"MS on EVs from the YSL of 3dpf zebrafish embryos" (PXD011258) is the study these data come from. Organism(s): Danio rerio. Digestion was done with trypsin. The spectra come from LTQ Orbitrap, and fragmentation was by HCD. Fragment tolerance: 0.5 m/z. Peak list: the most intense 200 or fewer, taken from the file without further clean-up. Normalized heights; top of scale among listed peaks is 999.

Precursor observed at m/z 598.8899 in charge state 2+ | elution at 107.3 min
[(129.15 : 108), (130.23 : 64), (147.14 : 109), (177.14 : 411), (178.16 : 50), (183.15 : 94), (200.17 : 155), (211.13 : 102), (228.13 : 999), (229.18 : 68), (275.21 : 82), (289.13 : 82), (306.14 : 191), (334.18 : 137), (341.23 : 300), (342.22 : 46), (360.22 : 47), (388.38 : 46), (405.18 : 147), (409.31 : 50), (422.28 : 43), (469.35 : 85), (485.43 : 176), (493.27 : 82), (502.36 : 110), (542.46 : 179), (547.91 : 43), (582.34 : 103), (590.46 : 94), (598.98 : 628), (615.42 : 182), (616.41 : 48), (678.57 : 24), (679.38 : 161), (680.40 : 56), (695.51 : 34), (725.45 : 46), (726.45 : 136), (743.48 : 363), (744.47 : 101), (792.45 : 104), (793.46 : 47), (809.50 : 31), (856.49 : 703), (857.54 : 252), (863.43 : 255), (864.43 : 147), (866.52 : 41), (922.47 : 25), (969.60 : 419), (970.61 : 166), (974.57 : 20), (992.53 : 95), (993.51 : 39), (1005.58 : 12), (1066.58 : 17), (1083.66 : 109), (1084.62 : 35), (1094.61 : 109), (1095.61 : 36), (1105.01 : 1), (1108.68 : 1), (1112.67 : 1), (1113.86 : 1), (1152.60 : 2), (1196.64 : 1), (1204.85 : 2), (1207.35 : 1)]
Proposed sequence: LNILQLNLKK (0.99)
Precursor error: +0.0 ppm; Intensity explained: 61%; Peptide ends: one end was not made by the enzyme
Fragment matches:
  147.14 y1
  275.21 y2
  388.38 y3
  502.36 y4
  615.42 y5
  743.48 y6
  856.49 y7
  969.60 y8
  485.43 y8++
  1083.66 y9
  542.46 y9++
  228.13 b2
  341.23 b3
  582.34 b5
  695.51 b6
  809.50 b7
  922.47 b8
  129.15 y1-H2O
  725.45 y6-H2O
  726.45 y6-NH3
  211.13 b2-NH3
  678.57 b6-NH3
  792.45 b7-NH3
  200.17 a2
  616.41 y5 iso1
  744.47 y6 iso1
  793.46 b7-NH3 iso1
  857.54 y7 iso1
  970.61 y8 iso1
  1084.62 y9 iso1